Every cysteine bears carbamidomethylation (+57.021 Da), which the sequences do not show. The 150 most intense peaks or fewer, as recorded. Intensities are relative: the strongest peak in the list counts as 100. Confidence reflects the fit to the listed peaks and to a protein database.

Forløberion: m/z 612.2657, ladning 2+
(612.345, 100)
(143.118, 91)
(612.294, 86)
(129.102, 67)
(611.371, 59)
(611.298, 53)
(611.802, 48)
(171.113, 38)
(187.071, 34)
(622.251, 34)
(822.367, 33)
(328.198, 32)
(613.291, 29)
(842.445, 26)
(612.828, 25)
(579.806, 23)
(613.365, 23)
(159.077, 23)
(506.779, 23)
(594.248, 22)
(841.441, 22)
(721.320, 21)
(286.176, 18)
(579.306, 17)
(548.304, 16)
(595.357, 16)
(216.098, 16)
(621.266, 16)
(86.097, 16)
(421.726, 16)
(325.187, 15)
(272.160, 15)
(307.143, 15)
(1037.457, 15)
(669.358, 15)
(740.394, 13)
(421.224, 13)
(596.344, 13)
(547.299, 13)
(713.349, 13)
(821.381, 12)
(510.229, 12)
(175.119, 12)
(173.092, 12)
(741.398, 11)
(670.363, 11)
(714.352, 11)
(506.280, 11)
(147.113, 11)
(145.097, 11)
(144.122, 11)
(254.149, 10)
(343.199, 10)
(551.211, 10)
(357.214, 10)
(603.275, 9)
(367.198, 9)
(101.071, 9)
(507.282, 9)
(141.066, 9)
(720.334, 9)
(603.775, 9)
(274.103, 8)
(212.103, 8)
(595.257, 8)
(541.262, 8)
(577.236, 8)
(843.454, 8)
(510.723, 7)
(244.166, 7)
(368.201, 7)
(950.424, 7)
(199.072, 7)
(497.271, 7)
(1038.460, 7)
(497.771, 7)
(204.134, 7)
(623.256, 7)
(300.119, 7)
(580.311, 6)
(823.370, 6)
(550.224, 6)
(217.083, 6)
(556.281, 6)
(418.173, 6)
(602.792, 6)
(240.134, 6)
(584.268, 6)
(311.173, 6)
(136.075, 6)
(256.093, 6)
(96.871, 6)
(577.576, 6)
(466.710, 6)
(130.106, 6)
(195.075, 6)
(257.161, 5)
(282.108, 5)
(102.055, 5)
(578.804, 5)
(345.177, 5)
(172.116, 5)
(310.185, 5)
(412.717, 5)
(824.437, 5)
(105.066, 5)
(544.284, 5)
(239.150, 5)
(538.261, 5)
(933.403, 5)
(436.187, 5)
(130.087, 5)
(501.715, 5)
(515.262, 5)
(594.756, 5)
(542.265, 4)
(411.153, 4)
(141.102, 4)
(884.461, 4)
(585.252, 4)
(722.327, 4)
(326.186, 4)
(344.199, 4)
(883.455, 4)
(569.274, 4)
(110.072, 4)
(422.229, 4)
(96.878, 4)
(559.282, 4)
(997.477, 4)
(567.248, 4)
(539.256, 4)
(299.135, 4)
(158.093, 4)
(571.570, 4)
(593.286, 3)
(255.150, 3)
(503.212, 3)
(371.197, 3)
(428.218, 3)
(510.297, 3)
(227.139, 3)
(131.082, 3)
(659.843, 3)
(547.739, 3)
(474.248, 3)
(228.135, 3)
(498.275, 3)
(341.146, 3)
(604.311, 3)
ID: GESQTVADQ(deam)CK
Estimated confidence: confident, 99%
Formula: C47H78N14O22S
Backbone bonds with an ion: 9 of 10
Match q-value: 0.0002
Measured neutral mass: 1222.517 Da
Peak assignments: 147.113 y1, 307.143 y2, 436.187 y3, 551.211 y4, 622.251 y5, 721.320 y6, 822.367 y7, 950.424 y8, 1037.457 y9, 187.071 b2, 274.103 b3, 503.212 b5, 129.102 y1-H2O, 130.087 y1-NH3, 418.173 y3-H2O, 933.403 y8-NH3, 466.710 y8-H2O++, 510.229 y9-H2O++, 510.723 y9-NH3++, 256.093 b3-H2O, 584.268 b6-H2O, 585.252 b6-NH3, 159.077 a2, 254.149 internal TVA-H2O, 272.160 internal TVA, 101.071 imm(Q), 102.055 imm(E), 130.106 y1-H2O isotope, 255.150 internal TVA-H2O isotope, 623.256 y5 isotope, 722.327 y6 isotope, 823.370 y7 isotope, 1038.460 y9 isotope

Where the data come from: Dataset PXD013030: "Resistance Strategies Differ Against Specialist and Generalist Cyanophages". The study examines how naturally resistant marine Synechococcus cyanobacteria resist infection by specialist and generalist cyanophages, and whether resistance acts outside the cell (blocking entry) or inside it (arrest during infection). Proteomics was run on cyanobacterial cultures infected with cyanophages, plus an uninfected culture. Recorded for this sample: organism: Synechococcus; treatment: cyanophage infection. The sample was digested using trypsin. Data were collected with HCD fragmentation on Q Exactive.